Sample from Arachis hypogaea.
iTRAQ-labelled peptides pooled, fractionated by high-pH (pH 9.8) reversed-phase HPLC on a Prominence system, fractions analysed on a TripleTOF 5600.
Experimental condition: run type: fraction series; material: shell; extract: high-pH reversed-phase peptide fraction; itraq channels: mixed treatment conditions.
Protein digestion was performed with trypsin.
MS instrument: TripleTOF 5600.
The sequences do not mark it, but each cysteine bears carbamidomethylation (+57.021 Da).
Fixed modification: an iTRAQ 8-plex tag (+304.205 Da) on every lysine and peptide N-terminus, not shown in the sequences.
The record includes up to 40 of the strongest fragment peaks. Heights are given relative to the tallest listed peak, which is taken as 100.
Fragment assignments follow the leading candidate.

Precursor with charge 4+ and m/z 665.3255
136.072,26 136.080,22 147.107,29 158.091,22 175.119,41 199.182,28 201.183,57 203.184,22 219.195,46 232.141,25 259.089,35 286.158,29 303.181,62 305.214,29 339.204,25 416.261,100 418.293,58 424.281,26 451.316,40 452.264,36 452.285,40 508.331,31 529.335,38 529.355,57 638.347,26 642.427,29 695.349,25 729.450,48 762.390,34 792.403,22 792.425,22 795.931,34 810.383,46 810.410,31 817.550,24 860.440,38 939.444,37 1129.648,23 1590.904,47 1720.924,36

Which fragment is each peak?
* 175.12 = y1+ +R
* 232.14 = y2+ +G
* 303.18 = y3+ +A
* 416.26 = y4+ +I
* 529.36 = y5+ +L
* 642.43 = y6+ +L
* 729.45 = y7+ +S
* 1129.65 = y11+
* 1590.90 = y15+
* 795.93 = y15++
* 860.44 = y16++ +E
* 452.29 = b1+ +F
* 638.35 = b3+ +GE
* 695.35 = b4+ +G
* 810.38 = b5+ +D
* 939.44 = b6+ +E
* 158.09 = y1-NH3+
* 286.16 = y3-NH3+
* 792.40 = b5-H2O+
* 424.28 = a1+
* 259.09 = int EE
* 305.21 = whole tag

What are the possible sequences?
- FGEGDEESMSRPFGVSLLIAGR (confidence 99%)

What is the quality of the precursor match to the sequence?
Computed m/z 665.3429, giving -26.2 ppm error.